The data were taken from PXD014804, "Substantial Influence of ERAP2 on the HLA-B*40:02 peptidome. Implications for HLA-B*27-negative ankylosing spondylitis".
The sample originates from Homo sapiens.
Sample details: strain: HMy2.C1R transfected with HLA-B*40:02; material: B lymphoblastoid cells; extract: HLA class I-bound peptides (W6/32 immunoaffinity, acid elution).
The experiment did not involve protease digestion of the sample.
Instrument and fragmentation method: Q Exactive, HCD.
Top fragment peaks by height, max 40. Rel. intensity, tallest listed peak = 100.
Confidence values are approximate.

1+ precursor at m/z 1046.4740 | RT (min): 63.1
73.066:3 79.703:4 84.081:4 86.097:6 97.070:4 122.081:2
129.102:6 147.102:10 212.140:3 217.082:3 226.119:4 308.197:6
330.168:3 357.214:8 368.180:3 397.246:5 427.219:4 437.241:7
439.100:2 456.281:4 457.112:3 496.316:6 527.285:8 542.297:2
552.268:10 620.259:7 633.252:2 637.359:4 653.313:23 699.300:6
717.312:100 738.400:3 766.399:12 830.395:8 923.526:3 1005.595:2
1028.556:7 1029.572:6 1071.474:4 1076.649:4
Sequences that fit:
  SELPPLEDM(ox) | 0.95
Mods: oxidation on M9; Mass error: +2.8 ppm; Intensity explained: 65%; Cleavages seen: 5 of 8; From protein: Peptidyl-prolyl cis-trans isomerase FKBP8 (FKBP8, Q14318); Protein positions: 50-58; Measured neutral mass: 1045.467 Da
Annotated peaks: 86.097: L/I immonium | 217.082: b2 | 308.197: int. LPP | 330.168: b3 | 427.219: b4 | 437.241: int. ELPP | 552.268: int. PPLED | 620.259: y5 | 637.359: b6 | 653.313: y6-CH4SO | 699.300: y6-H2O | 717.312: y6 | 738.400: a7 | 766.399: b7 | 830.395: y7